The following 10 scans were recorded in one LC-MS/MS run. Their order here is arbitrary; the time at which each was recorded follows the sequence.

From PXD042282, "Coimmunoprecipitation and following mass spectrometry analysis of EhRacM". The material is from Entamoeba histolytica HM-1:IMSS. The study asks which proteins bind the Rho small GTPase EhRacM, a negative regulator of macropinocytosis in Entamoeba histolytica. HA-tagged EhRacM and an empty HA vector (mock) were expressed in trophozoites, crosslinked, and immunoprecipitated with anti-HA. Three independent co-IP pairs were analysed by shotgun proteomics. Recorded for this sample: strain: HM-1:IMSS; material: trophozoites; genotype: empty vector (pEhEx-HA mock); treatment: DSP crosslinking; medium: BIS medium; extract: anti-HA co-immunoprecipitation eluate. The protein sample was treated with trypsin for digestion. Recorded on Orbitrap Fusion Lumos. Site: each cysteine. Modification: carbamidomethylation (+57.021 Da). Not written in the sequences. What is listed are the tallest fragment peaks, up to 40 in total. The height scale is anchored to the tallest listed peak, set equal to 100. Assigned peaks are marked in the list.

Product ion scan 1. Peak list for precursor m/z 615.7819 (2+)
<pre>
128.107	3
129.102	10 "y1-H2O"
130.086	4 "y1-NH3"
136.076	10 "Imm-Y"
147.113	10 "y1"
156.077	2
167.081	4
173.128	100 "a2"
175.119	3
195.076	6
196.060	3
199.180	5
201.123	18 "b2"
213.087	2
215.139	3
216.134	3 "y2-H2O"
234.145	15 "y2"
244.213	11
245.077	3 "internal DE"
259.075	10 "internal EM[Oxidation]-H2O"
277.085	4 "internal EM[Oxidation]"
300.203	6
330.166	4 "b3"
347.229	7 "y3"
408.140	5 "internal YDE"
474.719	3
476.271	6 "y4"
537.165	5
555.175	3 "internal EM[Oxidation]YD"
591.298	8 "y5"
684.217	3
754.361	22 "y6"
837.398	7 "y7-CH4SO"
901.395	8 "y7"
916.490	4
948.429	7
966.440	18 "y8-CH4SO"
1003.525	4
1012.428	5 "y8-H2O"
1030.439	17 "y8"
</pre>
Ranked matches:
- SIEM[Oxidation]YDEISK - 0.99
Recorded at 44.7 min

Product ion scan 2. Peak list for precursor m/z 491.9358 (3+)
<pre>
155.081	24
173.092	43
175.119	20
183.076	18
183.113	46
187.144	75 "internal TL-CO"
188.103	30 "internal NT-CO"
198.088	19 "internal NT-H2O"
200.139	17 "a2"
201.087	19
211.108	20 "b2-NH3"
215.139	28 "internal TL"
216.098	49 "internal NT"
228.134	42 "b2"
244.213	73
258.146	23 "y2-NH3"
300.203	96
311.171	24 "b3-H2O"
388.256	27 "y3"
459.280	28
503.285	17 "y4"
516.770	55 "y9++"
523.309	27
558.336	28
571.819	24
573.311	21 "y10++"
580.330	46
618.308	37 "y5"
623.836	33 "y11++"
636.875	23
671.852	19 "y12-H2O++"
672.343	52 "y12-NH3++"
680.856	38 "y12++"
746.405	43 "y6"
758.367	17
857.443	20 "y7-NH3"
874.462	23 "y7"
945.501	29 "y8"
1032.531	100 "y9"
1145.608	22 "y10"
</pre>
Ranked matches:
- INTLSAQKDDLQK - 0.99
Recorded at 34.3 min

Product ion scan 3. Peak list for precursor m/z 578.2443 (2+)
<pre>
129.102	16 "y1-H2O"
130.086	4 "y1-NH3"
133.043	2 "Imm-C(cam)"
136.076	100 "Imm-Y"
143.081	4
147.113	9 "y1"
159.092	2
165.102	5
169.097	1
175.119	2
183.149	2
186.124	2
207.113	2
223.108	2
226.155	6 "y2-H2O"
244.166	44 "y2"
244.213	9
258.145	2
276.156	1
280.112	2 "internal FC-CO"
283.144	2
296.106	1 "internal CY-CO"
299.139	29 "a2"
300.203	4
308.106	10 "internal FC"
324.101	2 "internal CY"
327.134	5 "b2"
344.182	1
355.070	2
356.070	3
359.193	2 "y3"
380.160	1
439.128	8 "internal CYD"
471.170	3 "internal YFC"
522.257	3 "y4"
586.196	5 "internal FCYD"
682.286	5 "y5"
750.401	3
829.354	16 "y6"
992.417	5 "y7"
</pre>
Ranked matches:
- YYFCYDPK - 0.99
Recorded at 56.4 min

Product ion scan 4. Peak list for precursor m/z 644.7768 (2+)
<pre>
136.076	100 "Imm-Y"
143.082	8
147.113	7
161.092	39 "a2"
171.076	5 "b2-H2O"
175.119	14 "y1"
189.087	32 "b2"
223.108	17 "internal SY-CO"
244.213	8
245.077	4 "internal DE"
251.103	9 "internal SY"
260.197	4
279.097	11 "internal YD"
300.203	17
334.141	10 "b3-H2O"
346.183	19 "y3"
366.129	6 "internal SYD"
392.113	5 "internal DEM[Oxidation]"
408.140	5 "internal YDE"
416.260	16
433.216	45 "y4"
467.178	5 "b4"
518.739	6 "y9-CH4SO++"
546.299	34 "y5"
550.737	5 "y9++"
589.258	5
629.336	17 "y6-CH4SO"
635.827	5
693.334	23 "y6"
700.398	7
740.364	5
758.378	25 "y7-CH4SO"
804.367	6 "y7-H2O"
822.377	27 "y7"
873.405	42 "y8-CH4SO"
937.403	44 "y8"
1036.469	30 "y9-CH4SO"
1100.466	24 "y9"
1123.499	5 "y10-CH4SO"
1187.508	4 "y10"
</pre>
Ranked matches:
- TSYDEM[Oxidation]LSGNR - 0.99
Recorded at 34.5 min

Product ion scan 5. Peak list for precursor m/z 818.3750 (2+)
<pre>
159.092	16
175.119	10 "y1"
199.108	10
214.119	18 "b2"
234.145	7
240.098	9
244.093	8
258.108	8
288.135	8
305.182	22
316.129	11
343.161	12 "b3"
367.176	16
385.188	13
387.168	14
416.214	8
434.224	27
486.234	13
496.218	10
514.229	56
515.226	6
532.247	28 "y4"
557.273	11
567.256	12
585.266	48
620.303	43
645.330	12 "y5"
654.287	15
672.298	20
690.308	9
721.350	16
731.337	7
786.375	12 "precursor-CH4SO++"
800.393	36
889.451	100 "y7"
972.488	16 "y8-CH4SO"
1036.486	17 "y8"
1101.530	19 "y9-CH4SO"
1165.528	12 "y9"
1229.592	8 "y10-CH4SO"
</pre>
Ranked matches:
- VNEQEM[Oxidation]PFINNER - 0.99
Recorded at 43.1 min

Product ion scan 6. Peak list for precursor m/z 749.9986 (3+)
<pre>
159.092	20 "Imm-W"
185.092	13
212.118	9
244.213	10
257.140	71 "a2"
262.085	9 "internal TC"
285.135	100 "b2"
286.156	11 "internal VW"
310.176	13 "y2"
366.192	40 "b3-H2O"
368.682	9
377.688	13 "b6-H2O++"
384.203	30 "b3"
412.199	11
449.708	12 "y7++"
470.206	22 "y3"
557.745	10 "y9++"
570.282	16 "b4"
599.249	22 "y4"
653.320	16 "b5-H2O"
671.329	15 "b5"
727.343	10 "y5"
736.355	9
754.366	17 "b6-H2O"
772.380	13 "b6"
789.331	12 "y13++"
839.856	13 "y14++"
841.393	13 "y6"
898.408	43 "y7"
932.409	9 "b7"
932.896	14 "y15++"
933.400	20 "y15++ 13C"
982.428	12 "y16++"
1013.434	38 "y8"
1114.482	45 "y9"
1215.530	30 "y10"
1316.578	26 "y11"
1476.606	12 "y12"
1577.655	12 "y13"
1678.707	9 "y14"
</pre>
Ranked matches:
- HFVWTTCTTTDGNKECYK - 0.99
Recorded at 45.3 min

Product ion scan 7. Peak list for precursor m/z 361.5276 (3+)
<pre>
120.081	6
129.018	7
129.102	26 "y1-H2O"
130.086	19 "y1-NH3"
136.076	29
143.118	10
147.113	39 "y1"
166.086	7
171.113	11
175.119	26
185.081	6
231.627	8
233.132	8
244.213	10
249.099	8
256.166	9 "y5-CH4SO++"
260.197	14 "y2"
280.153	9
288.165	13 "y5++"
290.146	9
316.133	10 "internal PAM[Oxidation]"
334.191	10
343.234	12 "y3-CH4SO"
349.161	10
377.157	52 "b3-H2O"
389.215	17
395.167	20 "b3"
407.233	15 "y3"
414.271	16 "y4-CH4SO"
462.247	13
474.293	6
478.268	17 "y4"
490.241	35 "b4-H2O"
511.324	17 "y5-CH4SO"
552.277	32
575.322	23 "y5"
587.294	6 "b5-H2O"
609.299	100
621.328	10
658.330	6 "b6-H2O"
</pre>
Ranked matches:
- EQHLPAM[Oxidation]IK - 0.99
Recorded at 32.2 min

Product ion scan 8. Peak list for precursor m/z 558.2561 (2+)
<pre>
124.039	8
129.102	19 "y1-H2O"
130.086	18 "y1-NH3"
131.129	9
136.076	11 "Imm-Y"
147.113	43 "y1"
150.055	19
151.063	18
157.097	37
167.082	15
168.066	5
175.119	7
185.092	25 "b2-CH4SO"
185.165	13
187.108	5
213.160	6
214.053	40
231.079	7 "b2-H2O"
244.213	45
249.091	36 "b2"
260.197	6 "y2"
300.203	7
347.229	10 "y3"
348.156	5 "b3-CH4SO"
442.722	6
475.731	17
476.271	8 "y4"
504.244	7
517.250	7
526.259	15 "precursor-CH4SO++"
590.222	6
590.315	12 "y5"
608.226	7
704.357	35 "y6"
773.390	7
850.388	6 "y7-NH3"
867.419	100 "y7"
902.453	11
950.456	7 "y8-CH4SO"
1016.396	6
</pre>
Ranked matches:
- TM[Oxidation]YNNESIK - 0.99
Recorded at 27.0 min

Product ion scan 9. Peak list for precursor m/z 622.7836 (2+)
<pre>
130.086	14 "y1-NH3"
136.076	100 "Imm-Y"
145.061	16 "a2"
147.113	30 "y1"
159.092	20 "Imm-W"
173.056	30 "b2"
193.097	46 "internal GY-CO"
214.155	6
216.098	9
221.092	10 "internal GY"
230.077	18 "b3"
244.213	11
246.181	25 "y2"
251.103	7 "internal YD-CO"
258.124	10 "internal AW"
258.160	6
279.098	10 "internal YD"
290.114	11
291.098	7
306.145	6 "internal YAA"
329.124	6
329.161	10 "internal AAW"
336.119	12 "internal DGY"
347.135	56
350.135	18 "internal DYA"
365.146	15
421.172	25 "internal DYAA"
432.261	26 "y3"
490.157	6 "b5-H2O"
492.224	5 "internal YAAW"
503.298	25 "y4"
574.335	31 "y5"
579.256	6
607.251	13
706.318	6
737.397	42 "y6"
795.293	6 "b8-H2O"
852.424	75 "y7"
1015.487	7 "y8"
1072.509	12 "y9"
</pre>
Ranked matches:
- GDGYDYAAWVK - 0.99
Recorded at 62.5 min

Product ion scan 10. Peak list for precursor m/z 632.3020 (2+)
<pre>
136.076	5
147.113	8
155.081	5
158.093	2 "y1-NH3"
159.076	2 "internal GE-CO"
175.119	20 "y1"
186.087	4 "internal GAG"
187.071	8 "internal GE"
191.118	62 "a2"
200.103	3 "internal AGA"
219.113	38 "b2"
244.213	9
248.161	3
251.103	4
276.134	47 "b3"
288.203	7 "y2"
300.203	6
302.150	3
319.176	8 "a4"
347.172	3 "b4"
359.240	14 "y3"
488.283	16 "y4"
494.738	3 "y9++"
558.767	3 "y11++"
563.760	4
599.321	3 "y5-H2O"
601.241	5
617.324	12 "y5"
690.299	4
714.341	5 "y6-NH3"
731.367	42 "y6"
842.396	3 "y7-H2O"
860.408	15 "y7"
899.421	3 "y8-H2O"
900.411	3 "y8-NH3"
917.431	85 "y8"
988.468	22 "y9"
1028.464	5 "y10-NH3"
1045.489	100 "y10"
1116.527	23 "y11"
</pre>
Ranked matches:
- FAGAGENEEALR - 0.99
Recorded at 39.4 min